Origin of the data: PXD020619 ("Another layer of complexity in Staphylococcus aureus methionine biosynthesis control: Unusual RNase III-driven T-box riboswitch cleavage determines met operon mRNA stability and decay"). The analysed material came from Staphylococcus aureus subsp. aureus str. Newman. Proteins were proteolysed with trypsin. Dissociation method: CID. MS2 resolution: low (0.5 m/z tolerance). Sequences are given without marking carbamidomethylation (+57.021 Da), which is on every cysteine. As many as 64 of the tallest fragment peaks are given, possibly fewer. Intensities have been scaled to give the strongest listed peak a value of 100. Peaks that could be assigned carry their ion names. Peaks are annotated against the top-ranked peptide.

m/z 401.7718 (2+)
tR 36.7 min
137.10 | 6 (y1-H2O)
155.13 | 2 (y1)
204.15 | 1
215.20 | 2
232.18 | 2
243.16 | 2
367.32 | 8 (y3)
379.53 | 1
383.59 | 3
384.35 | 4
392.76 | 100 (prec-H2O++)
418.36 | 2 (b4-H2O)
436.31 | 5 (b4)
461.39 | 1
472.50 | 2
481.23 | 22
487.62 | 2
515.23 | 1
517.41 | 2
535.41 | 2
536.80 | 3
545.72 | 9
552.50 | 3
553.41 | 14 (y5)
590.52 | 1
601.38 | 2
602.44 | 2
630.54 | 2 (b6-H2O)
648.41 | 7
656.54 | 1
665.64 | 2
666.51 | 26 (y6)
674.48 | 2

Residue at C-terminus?
Lysine (K).

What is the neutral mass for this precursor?
801.529 Da, from (m/z − 1.00728) × 2.

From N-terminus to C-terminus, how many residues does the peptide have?
Length: 7 residues.

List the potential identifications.
K[+8.0142]LADVIK[+8.0142]
Assignment confidence: 0.99
Other candidates: none